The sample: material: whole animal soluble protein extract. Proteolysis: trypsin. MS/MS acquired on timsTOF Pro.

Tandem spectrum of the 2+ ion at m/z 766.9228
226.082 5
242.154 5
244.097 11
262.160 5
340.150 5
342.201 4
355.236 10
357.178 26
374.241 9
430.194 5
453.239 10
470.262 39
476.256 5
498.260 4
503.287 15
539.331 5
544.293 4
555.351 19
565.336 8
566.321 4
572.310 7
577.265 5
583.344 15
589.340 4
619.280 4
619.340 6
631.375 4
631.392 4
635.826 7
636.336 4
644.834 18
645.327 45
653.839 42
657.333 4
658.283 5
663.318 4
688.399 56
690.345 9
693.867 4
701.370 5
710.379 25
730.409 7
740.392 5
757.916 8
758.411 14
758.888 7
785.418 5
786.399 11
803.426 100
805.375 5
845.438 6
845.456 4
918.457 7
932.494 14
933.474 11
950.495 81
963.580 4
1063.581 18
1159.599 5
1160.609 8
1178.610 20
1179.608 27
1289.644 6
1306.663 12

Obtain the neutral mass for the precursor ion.
1531.831 Da = 2 × (m/z − 1.00728).

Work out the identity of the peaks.
m/z 355.236: b3
m/z 357.178: internal LQD
m/z 374.241: y3
m/z 430.194: internal N(deam)GKE
m/z 453.239: b4-NH3
m/z 470.262: b4
m/z 503.287: y4
m/z 555.351: a5
m/z 565.336: b5-H2O
m/z 566.321: b5-NH3
m/z 583.344: b5
m/z 631.375: y5
m/z 644.834: y11-H2O++
m/z 645.327: y11-NH3++
m/z 653.839: y11++
m/z 688.399: y6
m/z 693.867: b12++
m/z 701.370: y12-H2O++
m/z 710.379: y12++
m/z 730.409: b6
m/z 757.916: prec-H2O++
m/z 758.411: prec-NH3++
m/z 785.418: y7-H2O
m/z 786.399: y7-NH3
m/z 803.426: y7
m/z 845.438: b7
m/z 932.494: y8-H2O
m/z 933.474: y8-NH3
m/z 950.495: y8
m/z 1063.581: y9
m/z 1159.599: b10
m/z 1160.609: y10-H2O
m/z 1178.610: y10
m/z 1179.608: y10 M+1
m/z 1289.644: y11-NH3
m/z 1306.663: y11

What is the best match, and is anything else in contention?
LLQDLFN(deam)GKELNK (confidence 0.99)

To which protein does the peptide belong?
Heat shock protein 70 (XAT740_LOCUS32156, A0A815IB00, Adineta ricciae), residues 350 to 362; number of other genes with the same peptide: 4.

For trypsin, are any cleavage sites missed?
1 (after K9).

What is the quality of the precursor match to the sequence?
From the calculated m/z, 766.9196, an error of +4.2 ppm follows.

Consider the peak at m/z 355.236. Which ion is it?
The peak at m/z 355.236 is the ion b3, which here means the first 3 residues (LLQ), charge 1+.